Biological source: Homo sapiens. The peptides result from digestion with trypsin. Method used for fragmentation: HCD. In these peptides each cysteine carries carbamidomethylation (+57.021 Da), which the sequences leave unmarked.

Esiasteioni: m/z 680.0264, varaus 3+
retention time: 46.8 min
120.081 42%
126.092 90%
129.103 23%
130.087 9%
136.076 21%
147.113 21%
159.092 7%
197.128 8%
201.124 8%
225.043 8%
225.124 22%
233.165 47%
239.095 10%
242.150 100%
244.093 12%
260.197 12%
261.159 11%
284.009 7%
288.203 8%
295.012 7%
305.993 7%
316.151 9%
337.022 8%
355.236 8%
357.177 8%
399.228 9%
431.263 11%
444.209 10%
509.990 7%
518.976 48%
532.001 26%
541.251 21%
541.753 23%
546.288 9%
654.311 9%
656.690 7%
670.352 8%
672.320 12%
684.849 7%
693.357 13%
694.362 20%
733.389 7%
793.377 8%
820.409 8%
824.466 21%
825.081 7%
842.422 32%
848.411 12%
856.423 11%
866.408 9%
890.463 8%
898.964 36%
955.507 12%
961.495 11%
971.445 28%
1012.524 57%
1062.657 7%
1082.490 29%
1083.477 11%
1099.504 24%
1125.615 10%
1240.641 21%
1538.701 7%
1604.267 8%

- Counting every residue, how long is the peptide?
  The peptide has 18 residues.

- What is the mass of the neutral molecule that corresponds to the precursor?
  2037.057 Da, found by subtracting 1.00728 from the m/z and multiplying the difference by 3.

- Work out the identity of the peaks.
  147.113 is y1 +K, 260.197 is y2 +L, 824.466 is y7, 955.507 is y8 +M, 1012.524 is y9 +G, 1125.615 is y10 +I, 1240.641 is y11 +D, 684.849 is y12++ +Q, 842.422 is y15++ +DSL, 898.964 is y16++ +L, 242.150 is b2 +[Acetyl]-AK, 355.236 is b3 +L, 129.103 is y1-H2O, 130.087 is y1-NH3, 890.463 is y16-NH3++, 225.124 is b2-NH3, 316.151 is internal LDS, 357.177 is internal LQD, 444.209 is internal DSLQ

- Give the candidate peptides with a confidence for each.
  [Acetyl]-AKLDSLQDIGMDHQALLK (highly likely, 95%)

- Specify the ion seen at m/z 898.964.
  Ion y16++ is the peak at m/z 898.964: the last 16 residues (LDSLQDIGMDHQALLK), charge 2+.